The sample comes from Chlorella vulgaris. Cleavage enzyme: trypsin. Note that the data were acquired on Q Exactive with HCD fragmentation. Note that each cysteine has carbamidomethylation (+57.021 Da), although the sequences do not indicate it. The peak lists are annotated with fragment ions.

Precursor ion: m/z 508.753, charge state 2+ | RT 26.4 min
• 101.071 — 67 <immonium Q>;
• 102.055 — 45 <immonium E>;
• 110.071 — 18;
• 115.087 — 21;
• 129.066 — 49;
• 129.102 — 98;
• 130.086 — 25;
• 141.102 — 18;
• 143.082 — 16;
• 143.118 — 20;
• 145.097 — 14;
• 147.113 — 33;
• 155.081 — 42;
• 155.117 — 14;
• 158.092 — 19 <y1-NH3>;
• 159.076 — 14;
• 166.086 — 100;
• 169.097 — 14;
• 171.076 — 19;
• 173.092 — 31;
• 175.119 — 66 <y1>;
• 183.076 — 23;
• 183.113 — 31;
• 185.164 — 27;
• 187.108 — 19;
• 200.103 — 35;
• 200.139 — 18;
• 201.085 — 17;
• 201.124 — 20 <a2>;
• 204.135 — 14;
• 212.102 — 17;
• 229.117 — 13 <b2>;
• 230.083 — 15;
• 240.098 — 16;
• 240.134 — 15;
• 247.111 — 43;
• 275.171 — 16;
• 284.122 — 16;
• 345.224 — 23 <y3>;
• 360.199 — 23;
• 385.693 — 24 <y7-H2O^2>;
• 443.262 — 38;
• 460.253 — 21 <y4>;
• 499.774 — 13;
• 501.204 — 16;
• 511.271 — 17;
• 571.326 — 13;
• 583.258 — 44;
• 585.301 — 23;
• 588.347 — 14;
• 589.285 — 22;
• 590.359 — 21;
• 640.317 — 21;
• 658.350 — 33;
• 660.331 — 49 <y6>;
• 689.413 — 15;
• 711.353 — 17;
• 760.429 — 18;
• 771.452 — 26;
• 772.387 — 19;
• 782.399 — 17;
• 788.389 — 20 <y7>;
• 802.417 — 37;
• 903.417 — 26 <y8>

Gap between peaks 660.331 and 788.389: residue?
It works out to 128.058, which fits glutamine (Q) (residue mass 128.059).

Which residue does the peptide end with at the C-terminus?
It is arginine (R).

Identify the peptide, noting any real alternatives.
LDQAEDAVR [99%]

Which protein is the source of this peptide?
Iron-sulfur cluster biosynthesis family (D9Q98_009269, A0A9D4TP45), residues 115 to 123.